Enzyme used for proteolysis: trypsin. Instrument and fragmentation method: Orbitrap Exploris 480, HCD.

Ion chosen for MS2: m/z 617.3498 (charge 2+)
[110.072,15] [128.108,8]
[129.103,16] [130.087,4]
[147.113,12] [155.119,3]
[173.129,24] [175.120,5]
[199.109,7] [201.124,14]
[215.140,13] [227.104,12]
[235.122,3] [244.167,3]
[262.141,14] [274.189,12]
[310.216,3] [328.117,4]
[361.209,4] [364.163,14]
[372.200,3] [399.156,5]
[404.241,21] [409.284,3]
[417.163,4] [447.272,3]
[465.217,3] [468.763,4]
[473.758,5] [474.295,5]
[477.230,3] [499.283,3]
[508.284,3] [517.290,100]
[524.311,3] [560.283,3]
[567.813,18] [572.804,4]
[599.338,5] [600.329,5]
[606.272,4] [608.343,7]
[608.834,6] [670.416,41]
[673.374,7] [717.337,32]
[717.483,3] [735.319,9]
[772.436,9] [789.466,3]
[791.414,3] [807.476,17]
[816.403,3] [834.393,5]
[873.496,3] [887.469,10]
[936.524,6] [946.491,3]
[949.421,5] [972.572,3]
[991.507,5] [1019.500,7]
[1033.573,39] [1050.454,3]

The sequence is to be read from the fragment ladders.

Given a precursor m/z of 617.3498 and a charge of 2+, the neutral mass equals 1232.685 Da.

We read the y series from the C-terminus, starting from water plus a proton (19.018):
y1 147.113: +128.095 = K
y2 262.141: +115.028 = D
y3 361.209: +99.068 = V
y4 474.295: +113.086 = L/I
y6 670.416: +196.121 = a mass that would fit P + V
y7 807.476: +137.060 = H
y8 936.524: +129.048 = E
y9 1033.573: +97.049 = P
Interval from the last y ion to the full peptide (MH+): 200.12 = a mass that would fit L/I + S, or T + V

These steps get as far as [200.12]PEH[196.121]LVDK, leaving the gaps open. L is written for L/I.

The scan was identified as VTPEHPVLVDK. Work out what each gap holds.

200.12 Da is VT, whose residues add up to 200.116.
196.121 Da is PV, whose residues add up to 196.121.
Its calculated mass is 1232.676 Da, and the precursor gives 1232.685.

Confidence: confident
Identified fragments:
517.29  y9 2+
670.42  y6
1033.57  y9
173.13  a2
404.24  y7 2+
567.81  y10 2+
807.48  y7
129.10  y1-H2O
110.07  H immonium
201.12  b2
262.14  y2
364.16  int PEH
147.11  y1
227.10  int PE
608.34  p-H2O 2+
673.37  int PEHPVL
199.11  int TP
608.83  p-NH3 2+
936.52  y8
474.30  y4
130.09  y1-NH3
468.76  y8 2+
361.21  y3
310.22  int PVL
409.28  int PVLV
560.28  int PEHPV
508.28  y9-H2O 2+
789.47  y7-H2O
524.31  int PVLVD
447.27  int HPVL
235.12  int HP